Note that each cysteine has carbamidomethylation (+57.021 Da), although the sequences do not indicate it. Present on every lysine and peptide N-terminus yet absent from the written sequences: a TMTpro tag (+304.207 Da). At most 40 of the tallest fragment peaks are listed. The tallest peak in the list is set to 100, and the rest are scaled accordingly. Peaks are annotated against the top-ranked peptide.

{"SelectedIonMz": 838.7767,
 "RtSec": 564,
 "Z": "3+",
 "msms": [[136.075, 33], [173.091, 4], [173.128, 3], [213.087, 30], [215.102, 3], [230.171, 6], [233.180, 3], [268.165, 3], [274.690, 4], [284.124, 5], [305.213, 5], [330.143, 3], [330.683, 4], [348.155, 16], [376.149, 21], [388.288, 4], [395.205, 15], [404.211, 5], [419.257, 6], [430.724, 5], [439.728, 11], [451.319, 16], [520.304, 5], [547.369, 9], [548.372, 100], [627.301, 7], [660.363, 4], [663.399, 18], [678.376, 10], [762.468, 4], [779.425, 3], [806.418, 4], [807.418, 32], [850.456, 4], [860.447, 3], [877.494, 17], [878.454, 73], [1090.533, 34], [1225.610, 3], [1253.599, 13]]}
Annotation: 451.319 y1 +K | 548.372 y2 +P | 274.690 y2²⁺ | 663.399 y3 +D | 762.468 y4 +V | 877.494 y5 +D | 419.257 b1 +N | 520.304 b2 +T | 678.376 b4 +GT | 807.418 b5 +E | 878.454 b6 +A | 1090.533 b8 +PD | 1253.599 b9 +Y | 660.363 b4-H2O | 860.447 b6-H2O | 779.425 a5 | 850.456 a6 | 173.091 internal-AT | 213.087 internal-PD | 215.102 internal-VD | 284.124 internal-APD | 376.149 internal-PDY | 136.075 imm(Y) | 305.213 tag ion
Likeliest peptide: NTGTEAPDYLATVDVDPK
Reliability: firm
Modifications: only the fixed ones; Formula: C98[13C]14H178N22[15N]4O38; Theoretical neutral mass: 2513.3146 Da; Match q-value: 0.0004; Order not fixed by the main ion series: G3-T4, P7-D8, L10-V13

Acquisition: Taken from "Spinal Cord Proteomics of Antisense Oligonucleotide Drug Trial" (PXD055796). Derived from Homo sapiens. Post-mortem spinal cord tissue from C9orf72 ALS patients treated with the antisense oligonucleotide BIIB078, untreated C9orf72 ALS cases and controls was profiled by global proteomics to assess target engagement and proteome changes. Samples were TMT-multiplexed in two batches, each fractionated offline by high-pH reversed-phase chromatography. Experimental condition: run type: fraction series; material: spinal cord tissue; extract: high-pH reversed-phase peptide fraction; fraction: 56. Enzyme used for proteolysis: trypsin. The spectra come from Orbitrap Astral, and fragmentation was by HCD.